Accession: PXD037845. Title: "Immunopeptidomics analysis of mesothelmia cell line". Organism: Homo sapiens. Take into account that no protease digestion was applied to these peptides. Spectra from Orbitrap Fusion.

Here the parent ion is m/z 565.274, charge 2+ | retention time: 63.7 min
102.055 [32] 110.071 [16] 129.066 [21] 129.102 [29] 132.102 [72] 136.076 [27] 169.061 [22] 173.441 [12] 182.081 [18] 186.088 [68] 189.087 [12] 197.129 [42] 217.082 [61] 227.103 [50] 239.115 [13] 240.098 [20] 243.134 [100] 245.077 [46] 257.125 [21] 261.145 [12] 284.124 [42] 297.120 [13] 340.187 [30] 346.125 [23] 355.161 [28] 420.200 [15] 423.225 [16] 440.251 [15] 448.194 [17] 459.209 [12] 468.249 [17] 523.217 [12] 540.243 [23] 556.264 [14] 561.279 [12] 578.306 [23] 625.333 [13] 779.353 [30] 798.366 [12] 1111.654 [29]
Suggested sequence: GQAGPEITDEL
Estimated confidence: 0.99
Other candidates: nothing close
Elemental formula: C47H76N12O20
Calculated mass: 1128.5299 Da
Organism: Homo sapiens
Measured neutral mass: 1128.533 Da
Order taken from the database: G1-Q2, G4-E6, I7-D9
Fragment assignments: 243.13 -> y2-H2O; 132.10 -> y1; 186.09 -> b2; 284.12 -> int(GPE); 102.06 -> immonium E; 340.19 -> int(PEI); 355.16 -> int(AGPE); 540.24 -> b6; 346.13 -> int(TDE); 169.06 -> b2-NH3; 257.13 -> b3; 240.10 -> b3-NH3; 556.26 -> p-H2O(2+); 239.12 -> b3-H2O; 297.12 -> b4-NH3; 523.22 -> b6-NH3; 261.15 -> y2; 459.21 -> y4-H2O